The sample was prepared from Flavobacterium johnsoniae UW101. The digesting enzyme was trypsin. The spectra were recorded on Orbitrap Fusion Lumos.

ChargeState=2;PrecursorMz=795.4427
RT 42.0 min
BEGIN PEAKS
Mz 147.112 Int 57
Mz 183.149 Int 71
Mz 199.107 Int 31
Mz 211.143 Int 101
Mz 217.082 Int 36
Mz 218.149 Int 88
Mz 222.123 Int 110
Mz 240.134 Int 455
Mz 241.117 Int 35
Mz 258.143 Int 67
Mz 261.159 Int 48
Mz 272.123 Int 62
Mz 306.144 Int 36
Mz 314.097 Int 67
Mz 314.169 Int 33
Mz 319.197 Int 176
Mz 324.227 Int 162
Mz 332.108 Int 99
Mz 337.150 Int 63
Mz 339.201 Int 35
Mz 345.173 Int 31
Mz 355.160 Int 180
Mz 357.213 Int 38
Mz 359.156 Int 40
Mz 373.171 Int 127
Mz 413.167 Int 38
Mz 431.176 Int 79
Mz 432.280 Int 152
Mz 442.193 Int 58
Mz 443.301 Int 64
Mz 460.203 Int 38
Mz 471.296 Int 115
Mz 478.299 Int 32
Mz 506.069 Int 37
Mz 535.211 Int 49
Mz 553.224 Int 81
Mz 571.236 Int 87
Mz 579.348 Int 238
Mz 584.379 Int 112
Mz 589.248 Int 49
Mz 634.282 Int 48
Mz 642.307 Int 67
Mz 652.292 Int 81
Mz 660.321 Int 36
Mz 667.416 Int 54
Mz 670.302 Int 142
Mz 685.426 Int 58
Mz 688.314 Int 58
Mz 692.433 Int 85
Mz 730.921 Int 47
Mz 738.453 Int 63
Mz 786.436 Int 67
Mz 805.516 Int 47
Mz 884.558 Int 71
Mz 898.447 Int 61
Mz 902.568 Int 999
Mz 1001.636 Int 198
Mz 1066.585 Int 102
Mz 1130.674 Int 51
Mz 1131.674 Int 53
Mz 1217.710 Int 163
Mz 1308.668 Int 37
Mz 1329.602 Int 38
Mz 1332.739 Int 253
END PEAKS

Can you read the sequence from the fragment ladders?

The neutral mass calculated from the precursor m/z 795.4427 and charge 2+ is 1588.871 Da.

Here is the y series, read from the C-terminus and starting from water plus a proton (19.018):
y1 147.112: +128.094 = K
y2 218.149: +71.037 = A
y3 319.197: +101.048 = T
y4 432.280: +113.083 = L/I
y5 579.348: +147.068 = F
y6 692.433: +113.085 = L/I
y7 805.516: +113.083 = L/I
y8 902.568: +97.052 = P
y9 1001.636: +99.068 = V
y10 1130.674: +129.038 = E
y11 1217.710: +87.036 = S
y12 1332.739: +115.029 = possibly D
Step from the final y ion to the whole peptide (MH+): 257.14 = possibly E + K, or R + T

b ions in order from the N-terminus, measured from a proton (1.007):
b2 258.143: +257.136 = possibly A + W, or E + K, or R + T
b3 373.171: +115.028 = possibly D
b4 460.203: +87.032 = S
b5 589.248: +129.045 = E
b6 688.314: +99.066 = V
b8 898.447: +210.133 = possibly L/I + P

Result: {257.136}{115.028}SEVPLLFLTAK, incomplete where a mass is shown. Read L as L or I.

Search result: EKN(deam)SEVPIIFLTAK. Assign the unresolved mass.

EK weighs 257.138, for the gap of 257.136.
N(deam) weighs 115.027, for the gap of 115.028.
Its calculated mass is 1588.871 Da, and the precursor gives 1588.871.

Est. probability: 99%
Fragment annotation:
902.568 → y8+
240.134 → b2-H2O+
1332.739 → y12+
579.348 → y5+
1001.636 → y9+
355.160 → b3-H2O+
319.197 → y3+
1217.710 → y11+
324.227 → internal PII
432.280 → y4+
670.302 → b6-H2O+
373.171 → b3+
471.296 → internal PIIF
584.379 → internal PIIFL
211.143 → internal PI
332.108 → internal N(deam)SE
218.149 → y2+
571.236 → b5-H2O+
692.433 → y6+
431.176 → internal N(deam)SEV
183.149 → internal PI-CO
884.558 → y8-H2O+
258.143 → b2+
786.436 → precursor-H2O++
314.097 → internal N(deam)SE-H2O
898.447 → b8+
685.426 → internal PIIFLT
442.193 → b4-H2O+
688.314 → b6+
147.112 → y1+
1131.674 → y10+ iso1
1130.674 → y10+
589.248 → b5+
261.159 → internal IF
805.516 → y7+
730.921 → y13++
460.203 → b4+
217.082 → internal SE
660.321 → a6+
241.117 → b2-NH3+
345.173 → a3+